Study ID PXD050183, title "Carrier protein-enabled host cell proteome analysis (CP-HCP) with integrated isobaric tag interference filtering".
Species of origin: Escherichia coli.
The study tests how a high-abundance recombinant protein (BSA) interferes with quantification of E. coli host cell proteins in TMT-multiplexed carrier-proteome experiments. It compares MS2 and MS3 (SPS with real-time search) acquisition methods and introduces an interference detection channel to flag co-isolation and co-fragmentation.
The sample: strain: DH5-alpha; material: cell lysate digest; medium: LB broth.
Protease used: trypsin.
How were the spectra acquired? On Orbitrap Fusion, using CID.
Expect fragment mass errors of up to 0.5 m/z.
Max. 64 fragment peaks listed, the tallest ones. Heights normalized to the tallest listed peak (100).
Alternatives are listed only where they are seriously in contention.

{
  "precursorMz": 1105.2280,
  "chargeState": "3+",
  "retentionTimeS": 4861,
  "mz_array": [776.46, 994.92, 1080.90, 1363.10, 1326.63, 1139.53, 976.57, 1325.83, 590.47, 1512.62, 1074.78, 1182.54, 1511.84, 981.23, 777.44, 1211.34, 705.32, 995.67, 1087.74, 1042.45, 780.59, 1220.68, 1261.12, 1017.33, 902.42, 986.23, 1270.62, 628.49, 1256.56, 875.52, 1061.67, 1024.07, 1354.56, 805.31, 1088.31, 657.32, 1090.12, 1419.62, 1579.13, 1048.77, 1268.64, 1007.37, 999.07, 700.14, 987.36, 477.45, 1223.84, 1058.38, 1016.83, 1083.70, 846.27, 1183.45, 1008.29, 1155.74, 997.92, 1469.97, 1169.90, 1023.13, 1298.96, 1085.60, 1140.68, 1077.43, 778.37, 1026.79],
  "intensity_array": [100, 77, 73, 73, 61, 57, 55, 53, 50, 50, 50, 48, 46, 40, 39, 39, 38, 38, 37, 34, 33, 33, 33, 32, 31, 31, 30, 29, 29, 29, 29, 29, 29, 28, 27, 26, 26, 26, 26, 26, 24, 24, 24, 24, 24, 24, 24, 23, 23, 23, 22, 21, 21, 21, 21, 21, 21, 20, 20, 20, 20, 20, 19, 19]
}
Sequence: AAGEK(tmt)PENGVFWESAGEGEYTVADITK(tmt), firm, 99%
Chemical formula: C142[13C]8H227N33[15N]2O49
Error: +2.0 ppm
Bonds covered: 13 of 26
Source protein: Chaperone protein HtpG (htpG, P0A6Z5)
Protein positions: 143-169
Organism: Escherichia coli
Neutral mass: 3312.662 Da
Order not fixed by the main ion series: A1-G9, F11-A15, G16-E17
Labelled peaks:
mz,ion
776.46,y5
994.92,b17^2
1363.10,b24^2
1139.53,y8
976.57,y7
1325.83,y10
590.47,y3
1182.54,b10
1511.84,y12
777.44,y5 isotope
705.32,y4
902.42,b15^2
875.52,y6
1088.31,b19^2
1419.62,b25^2
1268.64,y9
477.45,y2
1083.70,b9
1183.45,b10 isotope
1469.97,b26^2
1169.90,b20^2
1140.68,y8 isotope